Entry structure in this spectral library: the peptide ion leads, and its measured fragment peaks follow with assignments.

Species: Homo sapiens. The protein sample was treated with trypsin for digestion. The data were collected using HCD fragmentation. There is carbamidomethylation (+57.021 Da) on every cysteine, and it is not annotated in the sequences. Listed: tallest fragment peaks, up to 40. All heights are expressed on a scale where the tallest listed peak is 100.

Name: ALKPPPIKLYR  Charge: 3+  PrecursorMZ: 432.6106
120.0802 5
126.0548 7
129.1019 100
136.0753 3 imm Y
137.1157 3
157.0966 17
157.1330 23 a2
175.1188 6 y1
183.1488 7
185.1279 6 b2
199.1798 6
208.9525 8
210.9496 8
240.1698 4
244.1648 6
254.1660 4 b5(2+)
270.1798 6
288.2008 13
323.2063 4 internal-KPP
371.2357 4 y9(3+)
393.2386 6
395.2516 10 y6(2+)
397.2261 4
410.2753 4 b4
443.7777 37 y7(2+)
451.2632 12 y3
492.3036 44 y8(2+)
507.3272 3 b5
522.2780 5
556.3524 10 y9(2+)
579.3595 17 y4
589.3078 6
593.3172 15
597.3055 17
692.4390 5 y5
706.3986 13
710.3872 13
736.3699 9
789.4938 23 y6
886.5477 17 y7
ID confidence: confident

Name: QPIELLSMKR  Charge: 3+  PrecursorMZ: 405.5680
102.0549 10 imm E
120.0805 22
129.1020 17
136.0753 4
175.1186 27 y1
181.0965 34
183.1484 7
185.1267 6
199.1801 4
208.1078 13 b2-H2O
209.0913 35 b2-NH3
215.1384 27 internal-IE-CO
243.1330 30 internal-IE
261.1451 17 y4(2+)
294.1800 4
303.2122 13 y2
317.6874 19 y5(2+)
321.1914 4 b3-H2O
356.2168 7 internal-IEL
374.2293 12 y6(2+)
393.5610 4
393.8942 7
399.5641 32 parent-H2O(3+)
429.7437 29 y7-H2O(2+)
434.2520 21 y3
438.7515 13 y7(2+)
450.2325 41 b4-H2O
451.2303 10
468.3142 4
495.2940 9 y8(2+)
504.2564 4 y4-NH3
521.2849 100 y4
535.3206 19
563.3174 43 b5-H2O
597.3563 6
634.3671 45 y5
676.3963 9 b6-H2O
747.4562 20 y6
858.4742 6 y7-H2O
876.4873 10 y7
ID confidence: confident

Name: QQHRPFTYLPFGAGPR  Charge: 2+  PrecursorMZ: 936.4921
110.0714 36 imm H
112.0870 11 imm R-NH3
146.0925 9
175.1190 17 y1
212.1395 11
217.1335 9
239.1135 13 b2-H2O
252.1454 15
255.1452 35 y2-NH3
277.1407 41
294.1673 7 internal-HR
302.1499 15 internal-PFG
312.1666 39 y3-NH3
329.1929 7 y3
373.1870 7 internal-PFGA
376.1728 23 b3-H2O
377.1573 13 b3-NH3
394.1833 19 b3
440.2248 10 y5-NH3
457.2515 10 y5
491.2353 11
515.2473 16
516.2305 29
533.2568 17 b4-NH3
550.2843 23 b4
641.3417 8
684.3462 20 y7-NH3
701.3733 36 y7
814.4588 11 y8
919.4706 11
927.4843 11 parent-H2O(2+)
927.9828 29
977.5211 11 y9
1058.5172 8 b8
1078.5685 9 y10
1143.6062 21 a9
1154.5793 7 b9-NH3
1171.6000 21 b9
1225.6345 7 y11
1322.6893 100 y12
ID confidence: confident

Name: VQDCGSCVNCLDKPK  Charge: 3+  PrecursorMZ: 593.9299
101.0709 13 imm Q
117.1021 64
129.1019 27 y1-H2O
133.0427 29 imm C(cam)
133.0598 19
136.0753 58
137.1159 16
194.0808 15
211.1068 38 b2-NH3
223.1063 16
226.1538 16 y2-H2O
228.1335 61 b2
237.1221 24
242.0772 12
244.0925 18 internal-QD
244.1646 76 y2
276.0633 18 internal-DC
355.0688 37
372.2588 43 y3
487.2879 22 y4
490.2778 12
555.2360 12
555.5725 14
562.7678 14
600.3724 20 y5
639.2993 31 y11(2+)
719.3143 42 y12(2+)
719.8156 44 y12(2+) iso1
760.3984 28 y6
763.8464 12
764.3600 13
768.3145 14 y13-NH3(2+)
776.8287 100 y13(2+)
832.3464 51 y14-NH3(2+)
840.8555 20 y14(2+)
857.4100 13 y7-NH3
874.4420 52 y7
973.5120 18 y8
1133.5369 13 y9
1277.5946 17 y11
ID confidence: confident